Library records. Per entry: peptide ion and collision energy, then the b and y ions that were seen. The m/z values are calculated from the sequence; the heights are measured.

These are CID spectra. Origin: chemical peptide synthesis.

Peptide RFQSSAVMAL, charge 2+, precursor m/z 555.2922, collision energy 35
489.745 | 100 [b9^2]
454.226 | 23 [b8^2]
776.405 | 17 [b7]
907.445 | 15 [b8]
203.139 | 7 [y2]
334.180 | 7 [y3]
978.483 | 5 [b9]
677.337 | 3 [b6]
432.235 | 3 [b3]
433.248 | 2 [y4]
388.706 | 2 [b7^2]
678.349 | 2 [y7]
519.267 | 1 [b4]
606.299 | 1 [b5]
504.285 | 1 [y5]
591.317 | 1 [y6]
339.172 | 1 [b6^2]
304.177 | 1 [b2]
806.408 | 1 [y8]
953.476 | 1 [y9]

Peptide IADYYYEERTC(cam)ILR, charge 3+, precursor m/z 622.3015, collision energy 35
840.888 | 100 [y12^2]
876.406 | 31 [y13^2]
701.843 | 21 [y10^2]
783.375 | 16 [y11^2]
474.258 | 6 [y7^2]
538.779 | 3 [y8^2]
300.155 | 3 [b3]
602.269 | 3 [b9^2]
185.128 | 2 [b2]
409.737 | 2 [y6^2]
463.219 | 1 [b4]
561.318 | 1 [y4]
662.365 | 1 [y5]
789.345 | 1 [b6]
789.351 | 1 [b12^2]
732.809 | 1 [b11^2]
845.893 | 1 [b13^2]
288.203 | 1 [y2]
401.287 | 1 [y3]
918.388 | 1 [b7]
652.793 | 1 [b10^2]
1047.431 | 1 [b8]
818.466 | 1 [y6]
201.147 | 1 [y3^2]
331.686 | 1 [y5^2]
626.282 | 1 [b5]
947.509 | 1 [y7]
281.163 | 1 [y4^2]
1304.579 | 1 [b10]
1076.552 | 1 [y8]

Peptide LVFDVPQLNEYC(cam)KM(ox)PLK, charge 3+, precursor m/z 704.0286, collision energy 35
949.463 | 100 [y15^2]
768.881 | 24 [y12^2]
875.929 | 11 [y14^2]
818.415 | 5 [y13^2]
574.324 | 3 [b5]
877.418 | 3 [b14^2]
213.160 | 2 [b2]
998.997 | 2 [y16^2]
475.255 | 1 [b4]
360.228 | 1 [b3]
599.783 | 1 [y9^2]
720.355 | 1 [y11^2]
478.241 | 1 [y7^2]
357.250 | 1 [y3]
799.435 | 1 [b7]
504.285 | 1 [y4]
632.380 | 1 [y5]
955.474 | 1 [y7]
912.519 | 1 [b8]
1198.559 | 1 [y9]
925.944 | 1 [b15^2]
803.900 | 1 [b13^2]
1155.604 | 1 [b10]
396.709 | 1 [y6^2]
1026.562 | 1 [b9]
1084.517 | 1 [y8]
260.197 | 1 [y2]

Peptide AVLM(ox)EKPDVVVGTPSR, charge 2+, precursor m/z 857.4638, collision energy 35
1026.558 | 100 [y10]
772.411 | 29 [y14^2]
715.410 | 19 [y7]
715.869 | 19 [y13^2]
814.478 | 17 [y8]
1154.653 | 15 [y11]
517.273 | 13 [y5]
616.341 | 12 [y6]
560.275 | 9 [b5]
359.204 | 8 [y3]
1283.695 | 7 [y12]
900.450 | 7 [b8]
1197.655 | 7 [b11]
1098.586 | 5 [b10]
688.370 | 4 [b6]
577.830 | 3 [y11^2]
1355.724 | 3 [b13]
431.232 | 3 [b4]
999.518 | 3 [b9]
929.505 | 3 [y9]
284.197 | 2 [b3]
821.945 | 2 [y15^2]
726.892 | 2 [b14^2]
460.251 | 2 [y4]
500.263 | 2 [b9^2]
1430.731 | 1 [y13]
1254.676 | 1 [b12]
599.331 | 1 [b11^2]
785.423 | 1 [b7]
465.256 | 1 [y9^2]
262.151 | 1 [y2]
1539.809 | 1 [b15]
678.366 | 1 [b13^2]
1452.777 | 1 [b14]
770.408 | 1 [b15^2]
1543.815 | 1 [y14]